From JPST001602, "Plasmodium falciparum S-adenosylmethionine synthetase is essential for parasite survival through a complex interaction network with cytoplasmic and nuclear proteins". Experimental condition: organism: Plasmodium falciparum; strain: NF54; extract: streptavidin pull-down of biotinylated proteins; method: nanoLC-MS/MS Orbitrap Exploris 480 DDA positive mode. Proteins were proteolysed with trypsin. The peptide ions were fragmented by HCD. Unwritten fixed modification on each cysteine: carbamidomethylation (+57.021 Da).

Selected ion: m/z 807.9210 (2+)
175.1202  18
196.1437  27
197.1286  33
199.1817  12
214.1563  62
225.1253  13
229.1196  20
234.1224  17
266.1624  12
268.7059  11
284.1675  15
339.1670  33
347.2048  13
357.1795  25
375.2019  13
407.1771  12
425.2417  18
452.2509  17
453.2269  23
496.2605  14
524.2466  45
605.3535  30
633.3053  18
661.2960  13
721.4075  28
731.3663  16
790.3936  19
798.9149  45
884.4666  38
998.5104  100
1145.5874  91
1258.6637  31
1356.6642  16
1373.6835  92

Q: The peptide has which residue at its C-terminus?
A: The residue is arginine (R).

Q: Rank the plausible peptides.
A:
1. QIDLFNYNFITAR, probability 99%

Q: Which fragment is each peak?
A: 175.1202 y1 | 347.2048 y3 | 721.4075 y6 | 884.4666 y7 | 998.5104 y8 | 1145.5874 y9 | 1258.6637 y10 | 1373.6835 y11 | 357.1795 b3 | 731.3663 b6 | 1356.6642 y11-NH3 | 225.1253 b2-NH3 | 339.1670 b3-H2O | 452.2509 b4-H2O | 214.1563 a2 | 798.9149 parent-H2O 2+ | 229.1196 internal-ID | 375.2019 internal-LFN

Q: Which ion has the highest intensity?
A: m/z 998.5104 = y8; the last 8 residues (NYNFITAR), charge 1+.

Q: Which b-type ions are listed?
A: b3 and b6.